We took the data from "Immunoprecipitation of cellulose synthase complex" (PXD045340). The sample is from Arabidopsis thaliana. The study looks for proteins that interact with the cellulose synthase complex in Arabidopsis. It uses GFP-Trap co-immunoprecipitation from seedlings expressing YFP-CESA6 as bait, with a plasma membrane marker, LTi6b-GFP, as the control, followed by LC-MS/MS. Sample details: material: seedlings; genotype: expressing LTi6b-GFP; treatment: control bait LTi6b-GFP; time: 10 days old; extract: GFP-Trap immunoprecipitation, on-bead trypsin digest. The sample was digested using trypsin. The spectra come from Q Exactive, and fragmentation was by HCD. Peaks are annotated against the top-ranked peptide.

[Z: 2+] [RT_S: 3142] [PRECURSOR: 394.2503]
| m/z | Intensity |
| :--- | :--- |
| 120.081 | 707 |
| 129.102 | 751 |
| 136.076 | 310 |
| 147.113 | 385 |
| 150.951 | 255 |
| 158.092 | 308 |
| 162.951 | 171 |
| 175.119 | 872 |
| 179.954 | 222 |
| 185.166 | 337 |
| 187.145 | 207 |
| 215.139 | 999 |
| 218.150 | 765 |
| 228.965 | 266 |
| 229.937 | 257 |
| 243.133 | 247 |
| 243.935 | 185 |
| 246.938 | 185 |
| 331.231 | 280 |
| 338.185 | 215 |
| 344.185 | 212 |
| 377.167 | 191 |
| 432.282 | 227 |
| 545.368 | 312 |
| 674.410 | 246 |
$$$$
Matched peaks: 215.139 a2; 218.150 y2; 129.102 y1-H2O; 147.113 y1; 545.368 y5; 331.231 y3; 243.133 b2; 674.410 y6; 432.282 y4; 344.185 internal EIT
Match: IEITLAK (99%)
Modified residues: none
Formula: C36H66N8O11
Calculated monoisotopic mass: 786.4851 Da
Precursor mass error: +1.2 ppm
Cleavages seen: 6 of 6
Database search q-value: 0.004
Source protein: Alba DNA/RNA-binding protein (IRP5, Q9LP53)
Location: 100-106
Organism: Arabidopsis thaliana
Measured neutral mass: 786.486 Da
Residues whose order the peaks leave open: none